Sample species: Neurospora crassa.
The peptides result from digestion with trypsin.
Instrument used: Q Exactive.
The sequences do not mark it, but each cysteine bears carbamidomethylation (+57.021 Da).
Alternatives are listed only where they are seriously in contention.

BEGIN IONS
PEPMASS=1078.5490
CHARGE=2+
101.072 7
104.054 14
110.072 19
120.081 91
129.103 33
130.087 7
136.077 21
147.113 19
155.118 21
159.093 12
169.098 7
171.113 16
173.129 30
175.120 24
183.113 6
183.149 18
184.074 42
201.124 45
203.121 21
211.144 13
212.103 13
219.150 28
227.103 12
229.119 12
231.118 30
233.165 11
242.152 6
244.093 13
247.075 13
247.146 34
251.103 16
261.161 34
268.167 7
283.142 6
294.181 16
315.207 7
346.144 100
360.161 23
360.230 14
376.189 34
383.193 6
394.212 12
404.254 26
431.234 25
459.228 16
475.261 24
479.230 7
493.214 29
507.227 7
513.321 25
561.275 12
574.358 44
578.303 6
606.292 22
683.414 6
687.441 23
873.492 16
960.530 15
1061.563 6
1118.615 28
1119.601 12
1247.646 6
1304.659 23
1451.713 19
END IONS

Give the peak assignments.
y(1) = 147.113, y(4) = 404.254, y(6) = 574.358, y(7) = 687.441, y(9) = 873.492, y(10) = 960.530, y(11) = 1061.563, y(12) = 1118.615, y(13) = 1247.646, y(14) = 1304.659, y(15) = 1451.713, b(2) = 231.118, b(3) = 346.144, b(4) = 459.228, b(5) = 606.292, y(1)-H2O = 129.103, y(1)-NH3 = 130.087, a(2) = 203.121, a(4) = 431.234, a(5) = 578.303, internal LG = 171.113, internal SL-CO = 173.129, internal SL-H2O = 183.113, internal SL = 201.124, internal FV-CO = 219.150, internal DI = 229.119, internal IF-CO = 233.165, internal GEG = 244.093, internal MD = 247.075, internal FV = 247.146, internal IF = 261.161, internal MDI = 360.161, internal IFV = 360.230, internal DIF = 376.189, internal FVF = 394.212, internal MDIF = 507.227, imm M = 104.054, imm F = 120.081

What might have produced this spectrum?
VMDIFVFGEGTSGELGLGSLK [99%]

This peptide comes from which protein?
RCC1-like domain-containing protein (NCU05513, Q7S6S6), residues 194 to 214.